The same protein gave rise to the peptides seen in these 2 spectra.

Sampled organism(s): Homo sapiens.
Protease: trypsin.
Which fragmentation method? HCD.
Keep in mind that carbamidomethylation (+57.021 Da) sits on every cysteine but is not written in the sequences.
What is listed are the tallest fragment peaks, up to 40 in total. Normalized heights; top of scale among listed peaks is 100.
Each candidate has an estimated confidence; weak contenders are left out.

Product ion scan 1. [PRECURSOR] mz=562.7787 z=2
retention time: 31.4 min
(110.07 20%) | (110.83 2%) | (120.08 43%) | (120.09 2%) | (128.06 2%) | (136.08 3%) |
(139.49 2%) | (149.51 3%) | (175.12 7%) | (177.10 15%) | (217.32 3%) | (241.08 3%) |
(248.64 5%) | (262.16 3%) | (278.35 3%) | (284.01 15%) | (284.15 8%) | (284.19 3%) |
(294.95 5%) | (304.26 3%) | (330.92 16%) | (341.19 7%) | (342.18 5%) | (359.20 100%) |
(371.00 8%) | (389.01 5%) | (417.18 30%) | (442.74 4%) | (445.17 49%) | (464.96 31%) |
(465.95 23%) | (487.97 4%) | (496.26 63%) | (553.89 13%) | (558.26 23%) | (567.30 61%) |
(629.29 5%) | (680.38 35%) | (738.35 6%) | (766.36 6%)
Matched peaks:
* 110.07 = Imm-H
* 120.08 = Imm-F
* 175.12 = y1
* 241.08 = b2
* 284.15 = y5 2+
* 341.19 = y3-H2O
* 342.18 = y3-NH3
* 359.20 = y3
* 417.18 = a4
* 442.74 = y8 2+
* 445.17 = b4
* 496.26 = y4
* 558.26 = b5
* 567.30 = y5
* 629.29 = b6
* 680.38 = y6
* 738.35 = a7
* 766.36 = b7
Proposed peptides: {"[Gln->pyro-Glu]-QEGFLAHPSR": 0.99}

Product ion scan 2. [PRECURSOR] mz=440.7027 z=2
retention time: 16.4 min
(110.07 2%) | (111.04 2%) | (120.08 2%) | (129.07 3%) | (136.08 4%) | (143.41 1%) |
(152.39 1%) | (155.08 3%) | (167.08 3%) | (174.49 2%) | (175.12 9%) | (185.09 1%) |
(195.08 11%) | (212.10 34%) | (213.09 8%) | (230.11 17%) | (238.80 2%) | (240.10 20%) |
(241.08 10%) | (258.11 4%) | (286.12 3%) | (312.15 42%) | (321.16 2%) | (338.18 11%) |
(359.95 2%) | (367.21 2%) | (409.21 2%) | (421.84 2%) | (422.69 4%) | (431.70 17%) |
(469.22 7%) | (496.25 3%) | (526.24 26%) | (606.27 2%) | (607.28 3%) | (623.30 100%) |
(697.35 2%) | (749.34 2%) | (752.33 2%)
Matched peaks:
* 136.08 = Imm-Y
* 155.08 = int(PG)
* 175.12 = y1
* 230.11 = a2
* 240.10 = b2-H2O
* 241.08 = b2-NH3
* 258.11 = b2
* 286.12 = int(PGM)
* 312.15 = y5 2+
* 321.16 = y2-NH3
* 338.18 = y2
* 431.70 = precursor-H2O 2+
* 469.22 = y3
* 526.24 = y4
* 606.27 = y5-NH3
* 623.30 = y5
* 752.33 = y6
Proposed peptides: {"QEPGMYR": 0.99}

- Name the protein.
  ETS translocation variant 1 (ETV1, P50549).

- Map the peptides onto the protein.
  QEGFLAHPSR (279-288), QEPGMYR (318-324).

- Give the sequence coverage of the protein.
  17 of 477 residues, which is 4%.